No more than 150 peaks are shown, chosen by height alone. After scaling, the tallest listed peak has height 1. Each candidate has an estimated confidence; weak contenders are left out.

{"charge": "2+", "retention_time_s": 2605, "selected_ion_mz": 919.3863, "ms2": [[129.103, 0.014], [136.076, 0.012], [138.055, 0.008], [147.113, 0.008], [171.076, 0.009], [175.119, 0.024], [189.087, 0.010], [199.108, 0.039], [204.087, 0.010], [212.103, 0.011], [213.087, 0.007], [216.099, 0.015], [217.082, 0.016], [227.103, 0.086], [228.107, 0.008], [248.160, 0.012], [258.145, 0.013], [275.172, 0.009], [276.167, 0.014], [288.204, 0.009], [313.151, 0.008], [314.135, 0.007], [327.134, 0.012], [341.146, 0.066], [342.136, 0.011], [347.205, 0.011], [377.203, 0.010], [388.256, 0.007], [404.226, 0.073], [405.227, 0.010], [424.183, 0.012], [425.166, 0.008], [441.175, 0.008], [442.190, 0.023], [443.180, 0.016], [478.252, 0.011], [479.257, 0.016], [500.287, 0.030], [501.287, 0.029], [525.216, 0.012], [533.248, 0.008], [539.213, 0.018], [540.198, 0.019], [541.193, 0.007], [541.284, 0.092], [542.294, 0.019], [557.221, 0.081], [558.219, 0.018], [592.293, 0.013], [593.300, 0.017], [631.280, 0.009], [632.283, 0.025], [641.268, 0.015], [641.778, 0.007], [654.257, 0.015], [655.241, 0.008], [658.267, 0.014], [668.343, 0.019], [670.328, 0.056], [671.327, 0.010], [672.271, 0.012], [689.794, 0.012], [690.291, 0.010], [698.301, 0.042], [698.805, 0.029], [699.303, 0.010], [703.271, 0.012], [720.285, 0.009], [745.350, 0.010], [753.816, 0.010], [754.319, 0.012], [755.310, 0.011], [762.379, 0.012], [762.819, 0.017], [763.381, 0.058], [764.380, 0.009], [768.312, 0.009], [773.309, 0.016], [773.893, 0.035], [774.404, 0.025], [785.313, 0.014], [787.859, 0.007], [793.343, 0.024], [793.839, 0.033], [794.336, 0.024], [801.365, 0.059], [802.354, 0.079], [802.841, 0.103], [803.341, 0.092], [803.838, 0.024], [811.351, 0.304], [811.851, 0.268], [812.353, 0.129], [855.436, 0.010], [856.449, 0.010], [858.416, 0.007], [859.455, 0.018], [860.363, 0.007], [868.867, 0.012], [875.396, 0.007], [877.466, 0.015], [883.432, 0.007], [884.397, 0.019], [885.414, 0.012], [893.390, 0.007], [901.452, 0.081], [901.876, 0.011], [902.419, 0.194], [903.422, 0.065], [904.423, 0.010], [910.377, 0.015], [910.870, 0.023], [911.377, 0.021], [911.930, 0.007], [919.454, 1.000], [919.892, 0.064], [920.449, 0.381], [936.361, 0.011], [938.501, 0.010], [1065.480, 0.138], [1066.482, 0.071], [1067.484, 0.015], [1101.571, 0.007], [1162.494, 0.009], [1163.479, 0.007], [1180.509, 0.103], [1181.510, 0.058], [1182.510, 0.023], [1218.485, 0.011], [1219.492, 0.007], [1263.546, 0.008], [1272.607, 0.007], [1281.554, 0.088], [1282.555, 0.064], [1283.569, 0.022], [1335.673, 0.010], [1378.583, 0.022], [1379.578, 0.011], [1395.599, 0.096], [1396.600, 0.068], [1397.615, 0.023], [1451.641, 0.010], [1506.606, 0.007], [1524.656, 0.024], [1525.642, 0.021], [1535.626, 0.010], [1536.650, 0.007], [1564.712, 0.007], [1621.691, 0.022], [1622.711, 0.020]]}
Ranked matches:
  TDPENTDYTMEHGATR: 0.99
Mods: none
Chemical formula: C74H112N22O31S
Theoretical neutral mass: 1836.7585 Da
Precursor mass error: -0.2 ppm
Matched intensity: 56%
Bonds covered: 15 of 15
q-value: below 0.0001
Protein match: Splicing factor YJU2 (YJU2, Q9BW85)
Position in protein: 91-106
Organism: Homo sapiens
Neutral mass: 1836.758 Da
Peak assignments: 175.119: y1; 276.167: y2; 347.205: y3; 404.226: y4; 541.284: y5; 670.328: y6; 801.365: y7; 902.419: y8; 1065.480: y9; 533.248: y9 2+; 1180.509: y10; 1281.554: y11; 1395.599: y12; 698.301: y12 2+; 1524.656: y13; 762.819: y13 2+; 1621.691: y14; 811.351: y14 2+; 868.867: y15 2+; 217.082: b2; 314.135: b3; 443.180: b4; 557.221: b5; 658.267: b6; 936.361: b8; 884.397: y8-H2O; 1162.494: y10-H2O; 1163.479: y10-NH3; 1263.546: y11-H2O; 632.283: y11-H2O 2+; 1378.583: y12-NH3; 689.794: y12-NH3 2+; 753.816: y13-H2O 2+; 754.319: y13-NH3 2+; 802.354: y14-H2O 2+; 802.841: y14-NH3 2+; 425.166: b4-H2O; 539.213: b5-H2O; 540.198: b5-NH3; 189.087: a2; 910.377: precursor-H2O 2+; 910.870: precursor-NH3 2+; 199.108: internal-PE-CO; 213.087: internal-DP; 216.099: internal-NT; 227.103: internal-PE; 341.146: internal-PEN; 720.285: internal-PENTDY; 136.076: Y immonium; 228.107: internal-PE 13C; 405.227: y4 13C; 671.327: y6 13C; 690.291: y12-NH3 2+ 13C; 698.805: y12 2+ 13C; 699.303: y12 2+ 13C2; 803.341: y14-NH3 2+ 13C; 803.838: y14-NH3 2+ 13C2; 811.851: y14 2+ 13C; 812.353: y14 2+ 13C2; 903.422: y8 13C; 904.423: y8 13C2; 911.377: precursor-NH3 2+ 13C; 1066.482: y9 13C; 1067.484: y9 13C2; 1181.510: y10 13C; 1182.510: y10 13C2; 1282.555: y11 13C; 1283.569: y11 13C2; 1379.578: y12-NH3 13C; 1396.600: y12 13C; 1397.615: y12 13C2

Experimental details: Sampled organism(s): Homo sapiens. Recorded for this sample: material: anti-Flag immunoprecipitate from whole-cell lysate; extract: Flag affinity pull-down, SDS-PAGE gel bands. Digestion enzyme: trypsin. Spectra were recorded on Q Exactive HF using HCD fragmentation.